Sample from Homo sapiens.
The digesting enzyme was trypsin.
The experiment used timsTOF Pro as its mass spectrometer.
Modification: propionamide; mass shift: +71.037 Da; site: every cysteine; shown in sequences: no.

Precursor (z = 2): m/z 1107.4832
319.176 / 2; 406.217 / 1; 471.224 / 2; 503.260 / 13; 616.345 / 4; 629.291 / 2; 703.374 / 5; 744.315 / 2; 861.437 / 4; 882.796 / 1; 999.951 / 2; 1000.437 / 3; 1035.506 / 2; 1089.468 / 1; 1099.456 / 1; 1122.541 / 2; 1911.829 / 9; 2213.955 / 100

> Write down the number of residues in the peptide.
Residue count: 23.

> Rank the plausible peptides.
SQSPAASDCSSSSSSASLPSSGR
Chance of being right: 99%

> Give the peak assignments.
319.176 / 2 y3; 406.217 / 1 none; 471.224 / 2 b5; 503.260 / 13 y5; 616.345 / 4 y6; 629.291 / 2 b7; 703.374 / 5 y7; 744.315 / 2 b8; 861.437 / 4 y9; 882.796 / 1 none; 999.951 / 2 y21^2; 1000.437 / 3 none; 1035.506 / 2 y11; 1089.468 / 1 none; 1099.456 / 1 none; 1122.541 / 2 y12; 1911.829 / 9 y20; 2213.955 / 100 prec

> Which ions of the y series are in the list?
y3, y5, y6, y7, y9, y11, y12, y20 and y21.

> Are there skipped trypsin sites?
Zero.

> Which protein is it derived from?
BAG family molecular chaperone regulator 3 (BAG3, O95817), residues 171 to 193.

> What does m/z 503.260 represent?
The peak at m/z 503.260 belongs to y5, i.e. the last 5 residues (PSSGR), charge 1+.